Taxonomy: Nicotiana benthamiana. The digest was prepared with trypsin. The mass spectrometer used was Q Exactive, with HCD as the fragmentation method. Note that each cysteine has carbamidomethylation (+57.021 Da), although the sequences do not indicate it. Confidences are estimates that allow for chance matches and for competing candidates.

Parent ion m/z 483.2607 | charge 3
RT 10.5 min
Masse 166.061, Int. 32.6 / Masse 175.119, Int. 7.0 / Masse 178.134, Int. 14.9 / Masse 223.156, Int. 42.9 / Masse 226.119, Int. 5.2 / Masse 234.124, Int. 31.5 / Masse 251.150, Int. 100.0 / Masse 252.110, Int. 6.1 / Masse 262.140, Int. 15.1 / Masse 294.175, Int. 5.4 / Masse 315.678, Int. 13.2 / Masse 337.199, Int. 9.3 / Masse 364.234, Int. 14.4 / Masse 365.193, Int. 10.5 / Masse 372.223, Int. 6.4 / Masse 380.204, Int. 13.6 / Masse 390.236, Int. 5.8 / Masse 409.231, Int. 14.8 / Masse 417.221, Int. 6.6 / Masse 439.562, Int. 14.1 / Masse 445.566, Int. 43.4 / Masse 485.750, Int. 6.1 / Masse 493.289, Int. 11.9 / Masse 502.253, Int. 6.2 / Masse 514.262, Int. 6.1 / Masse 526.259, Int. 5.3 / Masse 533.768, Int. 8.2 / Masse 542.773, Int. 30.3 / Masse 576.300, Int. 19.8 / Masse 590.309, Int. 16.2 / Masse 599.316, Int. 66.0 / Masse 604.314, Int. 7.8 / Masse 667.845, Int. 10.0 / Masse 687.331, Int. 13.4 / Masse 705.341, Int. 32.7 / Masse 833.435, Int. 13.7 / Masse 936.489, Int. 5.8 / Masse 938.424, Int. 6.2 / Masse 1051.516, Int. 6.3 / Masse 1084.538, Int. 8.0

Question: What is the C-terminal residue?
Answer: Lysine, symbol K.

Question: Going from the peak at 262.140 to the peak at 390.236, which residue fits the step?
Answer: The match is lysine (K): gap 128.096, residue mass 128.095.

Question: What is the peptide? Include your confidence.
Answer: LHIGGHKEGEKDK
How sure: very high

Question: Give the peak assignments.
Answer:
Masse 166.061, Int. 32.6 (unassigned) / Masse 175.119, Int. 7.0 (unassigned) / Masse 178.134, Int. 14.9 (unassigned) / Masse 223.156, Int. 42.9 (a(2)) / Masse 226.119, Int. 5.2 (unassigned) / Masse 234.124, Int. 31.5 (unassigned) / Masse 251.150, Int. 100.0 (b(2)) / Masse 252.110, Int. 6.1 (internal GGH) / Masse 262.140, Int. 15.1 (y(2)) / Masse 294.175, Int. 5.4 (unassigned) / Masse 315.678, Int. 13.2 (unassigned) / Masse 337.199, Int. 9.3 (unassigned) / Masse 364.234, Int. 14.4 (b(3)) / Masse 365.193, Int. 10.5 (internal HIGG) / Masse 372.223, Int. 6.4 (b(7)^2) / Masse 380.204, Int. 13.6 (internal GGHK) / Masse 390.236, Int. 5.8 (y(3)) / Masse 409.231, Int. 14.8 (unassigned) / Masse 417.221, Int. 6.6 (y(7)^2) / Masse 439.562, Int. 14.1 (unassigned) / Masse 445.566, Int. 43.4 (y(12)^3) / Masse 485.750, Int. 6.1 (y(8)^2) / Masse 493.289, Int. 11.9 (unassigned) / Masse 502.253, Int. 6.2 (y(4)-NH3) / Masse 514.262, Int. 6.1 (y(9)^2) / Masse 526.259, Int. 5.3 (unassigned) / Masse 533.768, Int. 8.2 (y(10)-H2O^2) / Masse 542.773, Int. 30.3 (y(10)^2) / Masse 576.300, Int. 19.8 (y(5)) / Masse 590.309, Int. 16.2 (y(11)-H2O^2) / Masse 599.316, Int. 66.0 (y(11)^2) / Masse 604.314, Int. 7.8 (unassigned) / Masse 667.845, Int. 10.0 (y(12)^2) / Masse 687.331, Int. 13.4 (y(6)-H2O) / Masse 705.341, Int. 32.7 (y(6)) / Masse 833.435, Int. 13.7 (y(7)) / Masse 936.489, Int. 5.8 (unassigned) / Masse 938.424, Int. 6.2 (unassigned) / Masse 1051.516, Int. 6.3 (unassigned) / Masse 1084.538, Int. 8.0 (y(10))